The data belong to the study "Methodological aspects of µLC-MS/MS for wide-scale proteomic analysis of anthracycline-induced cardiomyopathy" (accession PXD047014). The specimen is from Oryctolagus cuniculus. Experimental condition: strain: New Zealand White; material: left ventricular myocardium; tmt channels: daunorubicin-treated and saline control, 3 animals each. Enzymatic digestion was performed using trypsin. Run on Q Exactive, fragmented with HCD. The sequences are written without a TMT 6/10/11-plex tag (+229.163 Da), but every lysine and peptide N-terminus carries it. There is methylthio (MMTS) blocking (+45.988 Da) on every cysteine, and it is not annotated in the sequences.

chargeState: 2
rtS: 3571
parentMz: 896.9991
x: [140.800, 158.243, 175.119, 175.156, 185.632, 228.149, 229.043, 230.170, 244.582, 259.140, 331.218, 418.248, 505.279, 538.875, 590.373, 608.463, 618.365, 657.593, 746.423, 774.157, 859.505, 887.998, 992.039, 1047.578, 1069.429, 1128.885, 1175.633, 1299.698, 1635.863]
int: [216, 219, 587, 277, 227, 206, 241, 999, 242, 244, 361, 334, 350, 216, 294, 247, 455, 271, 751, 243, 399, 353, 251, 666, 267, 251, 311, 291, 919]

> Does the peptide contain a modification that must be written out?
No reportable modification.

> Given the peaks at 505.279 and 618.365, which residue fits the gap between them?
The gap equals 113.086 and corresponds to leucine or isoleucine (L/I), which has a residue mass of 113.084.

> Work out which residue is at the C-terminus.
R (arginine).

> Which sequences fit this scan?
TSSLQITSIANATTR [high]

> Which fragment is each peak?
  175.119 y1
  230.170 intact tag
  259.140 y2-NH3
  331.218 b1
  418.248 b2
  505.279 b3
  590.373 a4
  618.365 b4
  746.423 b5
  859.505 b6
  887.998 precursor-H2O^2+
  1047.578 b8
  1175.633 y11

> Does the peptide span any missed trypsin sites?
No site was missed.

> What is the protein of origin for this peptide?
3-hydroxyacyl-CoA dehydrogenase (HADH, A0A5F9D038), residues 244 to 258.

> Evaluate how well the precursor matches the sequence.
Theoretical m/z 897.0019; mass error -3.2 ppm.